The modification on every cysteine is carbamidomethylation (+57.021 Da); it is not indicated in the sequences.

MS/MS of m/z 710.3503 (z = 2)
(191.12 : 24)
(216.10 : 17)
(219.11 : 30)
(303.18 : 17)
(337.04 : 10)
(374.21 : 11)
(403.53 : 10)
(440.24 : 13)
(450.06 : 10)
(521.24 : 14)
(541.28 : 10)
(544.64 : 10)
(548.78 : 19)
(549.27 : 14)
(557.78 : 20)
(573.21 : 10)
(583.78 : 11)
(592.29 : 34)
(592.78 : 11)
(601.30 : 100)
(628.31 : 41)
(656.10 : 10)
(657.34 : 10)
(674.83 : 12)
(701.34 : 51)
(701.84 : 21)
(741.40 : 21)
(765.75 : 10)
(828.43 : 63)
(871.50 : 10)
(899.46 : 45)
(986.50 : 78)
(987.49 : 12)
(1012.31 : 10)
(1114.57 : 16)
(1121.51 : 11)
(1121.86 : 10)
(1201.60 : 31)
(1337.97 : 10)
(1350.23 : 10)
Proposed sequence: AFSQSASLSTHQR (confidence 0.99)
PTMs: none
Molecular formula: C59H94N20O21
Monoisotopic mass: 1418.6902 Da
Mass error: -3.0 ppm
Annotated peaks:
303.18 y2
440.24 y3
541.28 y4
628.31 y5
741.40 y6
828.43 y7
899.46 y8
986.50 y9
1114.57 y10
557.78 y10 2+
1201.60 y11
601.30 y11 2+
674.83 y12 2+
219.11 b2
521.24 b5
548.78 y10-H2O 2+
549.27 y10-NH3 2+
592.29 y11-H2O 2+
592.78 y11-NH3 2+
191.12 a2
701.34 precursor-H2O 2+
701.84 precursor-NH3 2+
216.10 internal SQ

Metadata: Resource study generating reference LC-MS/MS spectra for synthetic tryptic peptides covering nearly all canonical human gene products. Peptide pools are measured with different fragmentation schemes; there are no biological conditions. Sample details: run type: standard. Spectra were acquired by HCD fragmentation. The peptides are synthetic standards.